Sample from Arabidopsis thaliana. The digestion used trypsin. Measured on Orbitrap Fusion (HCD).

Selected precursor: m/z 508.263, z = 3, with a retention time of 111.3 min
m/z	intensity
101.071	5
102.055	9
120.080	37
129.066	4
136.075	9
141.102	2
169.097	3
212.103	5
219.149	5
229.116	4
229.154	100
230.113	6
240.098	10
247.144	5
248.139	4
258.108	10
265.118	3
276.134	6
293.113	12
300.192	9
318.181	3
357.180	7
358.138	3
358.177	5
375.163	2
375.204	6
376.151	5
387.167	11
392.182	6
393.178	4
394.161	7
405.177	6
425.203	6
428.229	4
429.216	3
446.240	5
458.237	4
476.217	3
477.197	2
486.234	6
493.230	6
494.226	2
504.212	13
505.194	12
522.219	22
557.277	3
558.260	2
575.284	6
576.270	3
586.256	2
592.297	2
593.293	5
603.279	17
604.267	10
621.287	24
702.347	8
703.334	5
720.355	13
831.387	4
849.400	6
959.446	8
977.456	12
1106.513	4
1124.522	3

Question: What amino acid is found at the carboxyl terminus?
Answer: Leucine or isoleucine (L/I).

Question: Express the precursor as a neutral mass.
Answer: The neutral mass is 1521.767 Da, from (m/z − 1.00728) × 3.

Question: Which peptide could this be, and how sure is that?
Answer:
1) QTYEVVEQFVAPL | 0.99

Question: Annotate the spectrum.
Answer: y2 at 229.154, y3 at 300.192, b2 at 230.113, b3 at 393.178, b4 at 522.219, b5 at 621.287, b6 at 720.355, b7 at 849.400, b8 at 977.456, b9 at 1124.522, b2-H2O at 212.103, b3-H2O at 375.163, b3-NH3 at 376.151, b4-H2O at 504.212, b4-NH3 at 505.194, b5-H2O at 603.279, b5-NH3 at 604.267, b6-H2O at 702.347, b6-NH3 at 703.334, b7-H2O at 831.387, b8-H2O at 959.446, b9-H2O at 1106.513, a1 at 101.071, a4 at 494.226, a5 at 593.293, internal-AP-CO at 141.102, internal-AP at 169.097, internal-FV-CO at 219.149, internal-EV at 229.116, internal-EQ-H2O at 240.098, internal-FV at 247.144, internal-QF-CO at 248.139, internal-EQ at 258.108, internal-TY at 265.118, internal-QF at 276.134, internal-YE at 293.113, internal-FVA at 318.181, internal-VEQ at 357.180, internal-QFV at 375.204, internal-EQF-H2O at 387.167, internal-YEV at 392.182, internal-TYE at 394.161, internal-EQF at 405.177, internal-QFVA at 446.240, internal-TYEV at 493.230, E immonium at 102.055, F immonium at 120.080, Y immonium at 136.075

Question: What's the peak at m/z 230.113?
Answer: m/z 230.113 = b2; the first 2 residues (QT), charge 1+.

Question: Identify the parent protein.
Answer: DEAD-box ATP-dependent RNA helicase 35 (RH35, Q9LU46), residues 237 to 249.

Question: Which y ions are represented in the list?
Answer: y2 and y3.

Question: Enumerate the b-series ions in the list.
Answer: b2, b3, b4, b5, b6, b7, b8 and b9.